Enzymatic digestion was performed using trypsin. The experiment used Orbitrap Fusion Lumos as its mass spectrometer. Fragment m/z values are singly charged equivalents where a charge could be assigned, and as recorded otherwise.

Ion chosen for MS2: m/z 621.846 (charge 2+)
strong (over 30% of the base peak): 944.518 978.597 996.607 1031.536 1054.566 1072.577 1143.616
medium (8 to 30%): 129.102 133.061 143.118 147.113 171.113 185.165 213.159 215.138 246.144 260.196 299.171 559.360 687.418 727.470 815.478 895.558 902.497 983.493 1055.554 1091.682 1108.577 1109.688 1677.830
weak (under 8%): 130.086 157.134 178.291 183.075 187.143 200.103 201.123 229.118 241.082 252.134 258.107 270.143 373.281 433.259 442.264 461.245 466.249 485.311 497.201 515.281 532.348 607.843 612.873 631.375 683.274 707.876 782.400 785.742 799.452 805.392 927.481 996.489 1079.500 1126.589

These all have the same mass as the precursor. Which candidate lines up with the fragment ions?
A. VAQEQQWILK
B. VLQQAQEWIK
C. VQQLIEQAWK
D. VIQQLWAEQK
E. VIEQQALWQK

A fits best. Counting the matched b and y ions gives 12 for A, 5 for B, 2 for C, 3 for D and 4 for E.

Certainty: 0.99
Assignments: 944.518 = y7; 1054.566 = y8-H2O; 1072.577 = y8; 1143.616 = y9; 815.478 = y6; 147.113 = y1; 260.196 = y2; 171.113 = b2; 559.360 = y4; 687.418 = y5; 143.118 = a2; 1055.554 = y8-NH3; 129.102 = y1-H2O; 299.171 = b3; 983.493 = b8; 373.281 = y3; 200.103 = internal AQ; 1126.589 = y9-NH3; 258.107 = internal QE; 130.086 = y1-NH3